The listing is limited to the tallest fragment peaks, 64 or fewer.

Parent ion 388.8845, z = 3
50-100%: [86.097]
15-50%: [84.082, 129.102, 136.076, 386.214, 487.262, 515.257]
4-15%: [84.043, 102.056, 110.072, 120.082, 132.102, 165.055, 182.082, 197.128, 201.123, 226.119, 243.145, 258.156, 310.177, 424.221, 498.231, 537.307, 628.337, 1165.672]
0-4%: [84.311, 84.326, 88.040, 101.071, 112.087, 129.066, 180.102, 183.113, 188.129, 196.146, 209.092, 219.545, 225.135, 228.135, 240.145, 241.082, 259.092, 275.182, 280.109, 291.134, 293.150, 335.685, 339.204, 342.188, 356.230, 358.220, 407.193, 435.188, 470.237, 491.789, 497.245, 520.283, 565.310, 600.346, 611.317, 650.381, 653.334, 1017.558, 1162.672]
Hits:
- RTQEIINKY	0.99
Modifications: none | Chemical formula: C51H85N15O16 | Backbone bonds with an ion: 7 of 8 | Source protein: DNA repair and recombination protein RAD54B (RAD54B, Q9Y620) | Species: Homo sapiens | Order not shown by the fragments: R1-T2
Peak annotations: immonium L/I (86.097) | b4 (515.257) | immonium Y (136.076) | b3 (386.214) | immonium K-NH3 (84.082) | a4 (487.262) | y2 (310.177) | immonium E (102.056) | y3 (424.221) | b2 (258.156) | internal NK (243.145) | y4 (537.307) | y1 (182.082) | b4-NH3 (498.231) | b5 (628.337) | internal IN (228.135) | y3-NH3 (407.193) | immonium Q (101.071) | a3 (358.220) | y2-NH3 (293.150) | y4-NH3 (520.283) | b2-H2O (240.145) | b4-H2O (497.245) | immonium R-NH3 (112.087) | y5 (650.381) | a5 (600.346) | internal INK (356.230) | b5-NH3 (611.317)

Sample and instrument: This one is from Homo sapiens. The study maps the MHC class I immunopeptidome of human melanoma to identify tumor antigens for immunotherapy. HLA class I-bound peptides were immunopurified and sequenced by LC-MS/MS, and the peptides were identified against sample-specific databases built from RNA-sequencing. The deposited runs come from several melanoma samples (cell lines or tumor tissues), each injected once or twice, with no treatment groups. Recorded for this sample: extract: MHC class I immunoprecipitated peptides. No digest: the peptides were measured without adding a protease. The spectra were recorded on orbitrap.